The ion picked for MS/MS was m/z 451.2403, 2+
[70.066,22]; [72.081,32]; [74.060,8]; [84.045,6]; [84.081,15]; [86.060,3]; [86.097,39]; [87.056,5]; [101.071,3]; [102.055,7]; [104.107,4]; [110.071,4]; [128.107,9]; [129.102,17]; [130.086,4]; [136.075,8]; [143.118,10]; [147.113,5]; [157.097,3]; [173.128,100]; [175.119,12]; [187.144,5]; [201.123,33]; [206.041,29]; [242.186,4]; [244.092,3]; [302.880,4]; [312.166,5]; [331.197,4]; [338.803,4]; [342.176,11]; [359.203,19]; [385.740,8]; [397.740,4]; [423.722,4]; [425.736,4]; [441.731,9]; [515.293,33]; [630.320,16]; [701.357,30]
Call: SLADGVPSR
Conf.: 0.99
Also possible: none close
PTMs: none
Elemental formula: C37H64N12O14
Theoretical neutral mass: 900.4665 Da
Intensity explained: 68%
Bond coverage: 5 of 8
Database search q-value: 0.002
Measured neutral mass: 900.466 Da
Termini: one end was not made by the enzyme
Residues the ladder does not order: S1-L2, G5-V6, P7-S8
Interpreted peaks: 173.128 = a2; 86.097 = imm. L/I; 515.293 = y5; 201.123 = b2; 72.081 = imm. V; 701.357 = y7; 70.066 = imm. P; 359.203 = y3; 129.102 = internal GV-CO; 630.320 = y6; 175.119 = y1; 342.176 = y3-NH3; 157.097 = internal GV; 244.092 = internal ADG

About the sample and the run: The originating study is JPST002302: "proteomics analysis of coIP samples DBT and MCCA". The sample was prepared from Mus musculus. Sample details: treatment: IgG control pull-down. The peptides come from proteins digested with trypsin. Run on Q Exactive, fragmented with HCD.